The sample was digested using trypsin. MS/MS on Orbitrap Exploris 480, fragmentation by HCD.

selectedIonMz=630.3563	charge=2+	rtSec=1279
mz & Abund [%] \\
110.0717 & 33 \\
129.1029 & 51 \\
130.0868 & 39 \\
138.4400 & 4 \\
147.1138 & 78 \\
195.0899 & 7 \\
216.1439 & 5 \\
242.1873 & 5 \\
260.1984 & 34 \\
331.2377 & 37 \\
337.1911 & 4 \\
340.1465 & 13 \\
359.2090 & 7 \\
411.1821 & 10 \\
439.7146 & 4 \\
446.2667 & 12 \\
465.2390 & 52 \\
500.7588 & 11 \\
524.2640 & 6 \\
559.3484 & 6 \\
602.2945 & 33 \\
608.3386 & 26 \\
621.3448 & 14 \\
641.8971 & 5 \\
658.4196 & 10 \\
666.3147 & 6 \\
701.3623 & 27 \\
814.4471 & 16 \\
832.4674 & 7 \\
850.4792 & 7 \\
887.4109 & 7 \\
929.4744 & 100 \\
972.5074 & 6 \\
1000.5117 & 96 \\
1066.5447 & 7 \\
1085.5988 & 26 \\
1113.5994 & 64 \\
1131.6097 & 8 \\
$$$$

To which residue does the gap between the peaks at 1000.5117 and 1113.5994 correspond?
The two peaks differ by 113.0877; this matches leucine or isoleucine (L/I), residue mass 113.0841.

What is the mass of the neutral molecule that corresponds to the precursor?
The neutral mass is 1258.698 Da, from (m/z − 1.00728) × 2.

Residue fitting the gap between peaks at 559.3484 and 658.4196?
The gap amounts to 99.0712; the matching residue is valine (V) at residue mass 99.0684.

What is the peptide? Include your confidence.
TTRQDVLDALK [99%]

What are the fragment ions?
- y1, 147.11
- y2, 260.20
- y3, 331.24
- y4, 446.27
- y5, 559.35
- y6, 658.42
- b3, 359.21
- b5, 602.29
- b6, 701.36
- b7, 814.45
- b8, 929.47
- b8^2, 465.24
- b9, 1000.51
- b9^2, 500.76
- b10, 1113.60
- y1-18, 129.10
- y1-17, 130.09
- y2-18, 242.19
- a10, 1085.60
- parent-18^2, 621.34

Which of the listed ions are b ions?
b3, b5, b6, b7, b8, b9 and b10.